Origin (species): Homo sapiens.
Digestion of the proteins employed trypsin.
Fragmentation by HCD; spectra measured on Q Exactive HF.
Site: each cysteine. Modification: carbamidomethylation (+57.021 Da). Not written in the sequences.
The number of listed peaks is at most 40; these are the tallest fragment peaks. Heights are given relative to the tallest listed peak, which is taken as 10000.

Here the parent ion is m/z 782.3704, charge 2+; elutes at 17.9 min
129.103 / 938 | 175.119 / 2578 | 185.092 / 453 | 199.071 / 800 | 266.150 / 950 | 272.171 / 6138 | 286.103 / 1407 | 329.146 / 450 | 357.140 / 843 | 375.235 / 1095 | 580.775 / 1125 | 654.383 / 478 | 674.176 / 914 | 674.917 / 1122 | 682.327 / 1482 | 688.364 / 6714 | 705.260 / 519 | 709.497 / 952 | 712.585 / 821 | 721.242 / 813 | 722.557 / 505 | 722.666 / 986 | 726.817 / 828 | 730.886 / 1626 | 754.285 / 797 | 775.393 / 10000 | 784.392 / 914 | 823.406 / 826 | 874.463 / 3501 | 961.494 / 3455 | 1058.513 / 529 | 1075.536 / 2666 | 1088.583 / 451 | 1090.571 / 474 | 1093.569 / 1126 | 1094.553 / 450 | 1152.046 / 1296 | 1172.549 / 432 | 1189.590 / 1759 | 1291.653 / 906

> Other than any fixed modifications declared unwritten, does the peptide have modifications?
No modifications to list.

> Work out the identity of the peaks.
ion	m/z
y1 +R	175.12
y3 +SL	375.24
y6 +PSE	688.36
y7 +S	775.39
y8 +V	874.46
y9 +S	961.49
y10 +N	1075.54
y11 +N	1189.59
y10-NH3	1058.51
y11-NH3	1172.55
b2-H2O	199.07
b3-H2O	286.10
b4-H2O	357.14
internal SP	185.09

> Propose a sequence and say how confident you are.
ESSANNSVSPSESLR
Chance of being right: 99%
Runners-up: none